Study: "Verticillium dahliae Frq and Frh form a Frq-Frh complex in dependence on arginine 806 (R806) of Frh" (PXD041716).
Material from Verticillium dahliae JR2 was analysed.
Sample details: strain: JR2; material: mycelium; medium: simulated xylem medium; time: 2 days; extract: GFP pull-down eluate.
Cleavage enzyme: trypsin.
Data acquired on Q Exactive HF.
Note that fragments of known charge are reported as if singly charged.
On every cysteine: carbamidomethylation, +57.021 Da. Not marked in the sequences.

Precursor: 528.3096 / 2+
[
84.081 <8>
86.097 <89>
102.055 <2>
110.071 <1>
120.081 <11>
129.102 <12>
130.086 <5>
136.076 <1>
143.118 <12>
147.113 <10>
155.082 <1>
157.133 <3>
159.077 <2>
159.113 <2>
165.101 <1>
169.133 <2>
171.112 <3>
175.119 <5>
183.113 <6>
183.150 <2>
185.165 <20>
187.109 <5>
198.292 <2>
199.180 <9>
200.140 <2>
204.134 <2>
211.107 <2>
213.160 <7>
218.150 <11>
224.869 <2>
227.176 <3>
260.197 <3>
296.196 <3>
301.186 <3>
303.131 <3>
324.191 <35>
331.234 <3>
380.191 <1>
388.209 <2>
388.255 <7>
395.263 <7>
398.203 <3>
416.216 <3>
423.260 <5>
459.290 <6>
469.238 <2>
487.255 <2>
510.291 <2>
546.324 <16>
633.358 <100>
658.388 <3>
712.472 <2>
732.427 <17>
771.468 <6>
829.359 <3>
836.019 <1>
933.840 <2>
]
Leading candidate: [Gln->pyro-Glu]-QVLVSSAGLAK (confidence 0.99)
Elemental formula: C47H82N12O15
Monoisotopic mass: 1054.6023 Da
Measured neutral mass: 1054.605 Da
Residues whose order the peaks leave open: Q1-V2
Marked peaks: 147.113 (y1 +K) | 218.150 (y2 +A) | 331.234 (y3 +L) | 388.255 (y4 +G) | 459.290 (y5 +A) | 546.324 (y6 +S) | 633.358 (y7 +S) | 732.427 (y8 +V) | 211.107 (b2 +[Gln->pyro-Glu]-QV) | 324.191 (b3 +L) | 423.260 (b4 +V) | 510.291 (b5 +S) | 129.102 (y1-H2O) | 130.086 (y1-NH3) | 200.140 (y2-H2O) | 183.113 (a2) | 296.196 (a3) | 395.263 (a4) | 143.118 (GL-CO internal) | 159.077 (SA internal) | 159.113 (VS-CO internal) | 171.112 (GL internal) | 185.165 (VL-CO internal) | 187.109 (VS internal) | 213.160 (VL internal) | 303.131 (SSAG internal) | 84.081 (imm(K-NH3)) | 86.097 (imm(L/I))